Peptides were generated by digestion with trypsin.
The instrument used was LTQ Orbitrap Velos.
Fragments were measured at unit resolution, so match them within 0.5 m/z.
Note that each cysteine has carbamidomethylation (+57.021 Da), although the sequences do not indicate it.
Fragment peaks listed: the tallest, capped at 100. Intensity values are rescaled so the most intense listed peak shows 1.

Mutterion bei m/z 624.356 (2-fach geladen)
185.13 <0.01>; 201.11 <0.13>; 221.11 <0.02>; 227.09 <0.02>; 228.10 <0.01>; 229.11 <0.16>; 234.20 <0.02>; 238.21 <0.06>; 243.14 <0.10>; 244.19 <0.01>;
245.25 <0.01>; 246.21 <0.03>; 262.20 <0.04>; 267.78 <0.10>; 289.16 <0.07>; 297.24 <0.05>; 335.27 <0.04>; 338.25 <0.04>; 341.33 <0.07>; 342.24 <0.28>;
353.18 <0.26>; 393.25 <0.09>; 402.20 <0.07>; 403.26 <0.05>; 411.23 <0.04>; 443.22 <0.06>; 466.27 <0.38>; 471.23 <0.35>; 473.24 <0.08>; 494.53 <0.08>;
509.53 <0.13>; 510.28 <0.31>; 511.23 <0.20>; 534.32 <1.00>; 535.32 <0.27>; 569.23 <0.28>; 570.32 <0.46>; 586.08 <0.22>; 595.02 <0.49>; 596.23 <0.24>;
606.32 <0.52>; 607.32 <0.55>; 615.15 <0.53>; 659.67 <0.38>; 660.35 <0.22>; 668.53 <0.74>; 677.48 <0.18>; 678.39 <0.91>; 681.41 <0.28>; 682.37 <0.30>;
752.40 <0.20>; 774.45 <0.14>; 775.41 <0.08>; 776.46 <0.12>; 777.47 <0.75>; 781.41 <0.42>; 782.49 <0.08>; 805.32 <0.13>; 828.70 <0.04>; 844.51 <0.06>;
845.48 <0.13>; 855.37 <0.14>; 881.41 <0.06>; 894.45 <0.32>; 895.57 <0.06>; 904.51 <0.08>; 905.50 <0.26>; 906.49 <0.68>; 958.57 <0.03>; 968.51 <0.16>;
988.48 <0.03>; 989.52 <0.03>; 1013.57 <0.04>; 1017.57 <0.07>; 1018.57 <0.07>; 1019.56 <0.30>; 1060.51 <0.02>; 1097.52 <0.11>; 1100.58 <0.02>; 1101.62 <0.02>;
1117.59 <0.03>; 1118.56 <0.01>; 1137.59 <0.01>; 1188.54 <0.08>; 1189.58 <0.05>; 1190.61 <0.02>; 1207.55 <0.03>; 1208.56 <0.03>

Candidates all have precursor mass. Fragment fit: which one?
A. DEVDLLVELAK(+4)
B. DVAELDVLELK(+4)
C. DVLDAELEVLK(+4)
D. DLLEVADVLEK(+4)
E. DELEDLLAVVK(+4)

DLLEVADVLEK(+4), candidate D.

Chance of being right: 0.99
Assignments: 201.11: a2, 229.11: b2, 262.20: y2-H2O, 342.24: b3, 393.25: y3, 443.22: a4, 471.23: b4, 510.28: y9 2+, 570.32: b5, 607.32: y5, 615.15: prec-H2O 2+, 660.35: y6-H2O, 678.39: y6, 777.47: y7, 855.37: b8, 906.49: y8, 968.51: b9, 1019.56: y9, 1097.52: b10